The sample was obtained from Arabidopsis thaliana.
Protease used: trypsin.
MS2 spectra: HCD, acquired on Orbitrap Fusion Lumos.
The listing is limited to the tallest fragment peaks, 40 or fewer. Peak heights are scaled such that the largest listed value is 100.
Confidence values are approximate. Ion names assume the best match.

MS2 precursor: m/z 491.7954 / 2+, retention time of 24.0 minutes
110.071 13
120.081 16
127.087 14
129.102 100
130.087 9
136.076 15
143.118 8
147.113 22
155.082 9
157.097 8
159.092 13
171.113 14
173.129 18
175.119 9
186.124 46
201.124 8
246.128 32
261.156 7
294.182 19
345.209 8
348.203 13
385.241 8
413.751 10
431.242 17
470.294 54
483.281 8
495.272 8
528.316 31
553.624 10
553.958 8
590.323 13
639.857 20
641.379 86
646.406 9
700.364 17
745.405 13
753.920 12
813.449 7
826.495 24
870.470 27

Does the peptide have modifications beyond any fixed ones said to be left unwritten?
Yes. On the peptide: carbamylation on the N-terminus.

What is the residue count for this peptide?
Length: 8 residues.

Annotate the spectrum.
147.113 (y1), 294.182 (y2), 431.242 (y3), 641.379 (y5), 385.241 (y6++), 826.495 (y7), 413.751 (y7++), 157.097 (b1), 345.209 (b6++), 130.087 (y1-NH3), 129.102 (a1), 186.124 (a2), 483.281 (precursor-NH3++), 348.203 (PLH internal), 495.272 (PLHF internal), 110.071 (imm. H), 120.081 (imm. F)

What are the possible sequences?
(carb)-LGKPLHFK
Reliability: 85%